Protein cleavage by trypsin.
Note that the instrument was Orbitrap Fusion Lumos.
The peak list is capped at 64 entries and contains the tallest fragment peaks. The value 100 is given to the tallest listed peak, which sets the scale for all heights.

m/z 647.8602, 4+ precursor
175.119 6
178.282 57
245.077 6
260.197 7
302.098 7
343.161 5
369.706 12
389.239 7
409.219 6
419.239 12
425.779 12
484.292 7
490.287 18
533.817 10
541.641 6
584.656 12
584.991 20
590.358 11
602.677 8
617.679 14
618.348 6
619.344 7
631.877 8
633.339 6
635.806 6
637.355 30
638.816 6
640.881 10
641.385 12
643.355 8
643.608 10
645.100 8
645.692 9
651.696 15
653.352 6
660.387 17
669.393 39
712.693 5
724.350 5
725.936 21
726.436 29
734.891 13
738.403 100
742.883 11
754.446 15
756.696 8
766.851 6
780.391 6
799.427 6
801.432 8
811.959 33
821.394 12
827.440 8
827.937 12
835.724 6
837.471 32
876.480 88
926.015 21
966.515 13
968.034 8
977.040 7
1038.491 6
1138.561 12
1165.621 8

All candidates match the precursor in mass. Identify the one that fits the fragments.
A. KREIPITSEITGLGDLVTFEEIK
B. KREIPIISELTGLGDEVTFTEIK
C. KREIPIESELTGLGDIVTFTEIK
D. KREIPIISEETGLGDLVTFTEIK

Option B. Looking at matched b and y ions, we get 2 for A, 24 for B, 13 for C and 15 for D.

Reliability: 0.99
Identified fragments: 245.08 internal DE; 260.20 y(2); 302.10 internal GDE; 343.16 internal GLGD; 369.71 y(6)++; 389.24 y(3); 419.24 y(7)++; 425.78 b(7)++; 484.29 b(13)+++; 490.29 y(4); 533.82 b(9)++; 541.64 b(15)+++; 584.66 b(16)+++; 584.99 b(16)+++ 13C; 590.36 b(10)++; 617.68 b(17)+++; 619.34 y(5)-H2O; 631.88 b(11)-H2O++; 637.36 y(5); 640.88 b(11)++; 641.39 b(11)++ 13C; 643.36 parent-H2O++++; 643.61 parent-NH3++++; 660.39 b(12)-H2O++; 669.39 b(12)++; 725.94 b(13)++; 726.44 b(13)++ 13C; 738.40 y(6); 754.45 b(14)++; 811.96 b(15)++; 837.47 y(7); 876.48 b(16)++; 926.02 b(17)++; 966.52 y(8); 968.03 b(18)-NH3++; 1138.56 y(10)